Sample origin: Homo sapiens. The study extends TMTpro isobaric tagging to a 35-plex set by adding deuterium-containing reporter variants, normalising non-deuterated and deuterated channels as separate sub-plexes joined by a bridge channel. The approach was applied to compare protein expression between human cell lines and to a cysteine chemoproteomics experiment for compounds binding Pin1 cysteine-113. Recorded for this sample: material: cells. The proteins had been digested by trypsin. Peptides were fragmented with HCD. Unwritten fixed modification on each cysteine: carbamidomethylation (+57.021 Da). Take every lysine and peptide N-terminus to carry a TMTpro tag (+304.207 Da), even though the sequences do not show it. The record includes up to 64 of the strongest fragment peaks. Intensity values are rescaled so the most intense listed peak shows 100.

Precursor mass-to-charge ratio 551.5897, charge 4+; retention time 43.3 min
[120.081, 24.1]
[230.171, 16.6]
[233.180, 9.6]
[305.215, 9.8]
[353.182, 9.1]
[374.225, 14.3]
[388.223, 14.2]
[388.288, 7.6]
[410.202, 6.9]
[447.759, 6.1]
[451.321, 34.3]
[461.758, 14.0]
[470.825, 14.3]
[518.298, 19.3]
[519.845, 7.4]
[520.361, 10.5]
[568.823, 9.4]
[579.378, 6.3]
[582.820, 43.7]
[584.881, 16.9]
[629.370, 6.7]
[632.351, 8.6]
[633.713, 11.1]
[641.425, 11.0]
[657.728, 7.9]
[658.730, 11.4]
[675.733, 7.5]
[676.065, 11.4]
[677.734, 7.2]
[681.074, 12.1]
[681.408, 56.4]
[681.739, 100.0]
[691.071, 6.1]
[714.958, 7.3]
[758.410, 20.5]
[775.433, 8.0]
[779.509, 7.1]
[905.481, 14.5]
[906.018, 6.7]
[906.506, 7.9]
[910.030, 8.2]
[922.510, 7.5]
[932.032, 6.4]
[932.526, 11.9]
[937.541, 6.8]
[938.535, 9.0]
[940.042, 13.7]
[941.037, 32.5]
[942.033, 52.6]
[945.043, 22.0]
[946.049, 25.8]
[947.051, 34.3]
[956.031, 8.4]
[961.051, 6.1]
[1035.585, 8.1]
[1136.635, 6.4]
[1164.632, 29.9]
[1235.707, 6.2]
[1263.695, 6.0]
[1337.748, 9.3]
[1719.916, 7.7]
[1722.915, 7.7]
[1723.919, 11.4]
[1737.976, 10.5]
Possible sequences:
* RANEFLEVGKK - 0.99
Modified residues: only the fixed ones; Elemental formula: C81[13C]21H170N20[15N]6O26; Calculated mass: 2202.3306 Da; Explained intensity: 35%; Cleavages seen: 6 of 10; Taxon: Homo sapiens; Precursor neutral mass: 2202.330 Da
Labelled peaks: 582.820 [b7^2]; 451.321 [y1]; 1164.632 [b7]; 120.081 [F immonium]; 758.410 [b4-17]; 518.298 [b6^2]; 584.881 [y5^2]; 905.481 [b5-17]; 470.825 [y3^2]; 388.223 [b4^2]; 461.758 [b5^2]; 641.425 [y6^2]; 520.361 [y4^2]; 305.215 [intact tag]; 632.351 [b8^2]; 1035.585 [b6]; 775.433 [b4]; 922.510 [b5]; 714.958 [y7^2]; 629.370 [b3-17]; 1136.635 [a7]; 1235.707 [a8]; 1263.695 [b8]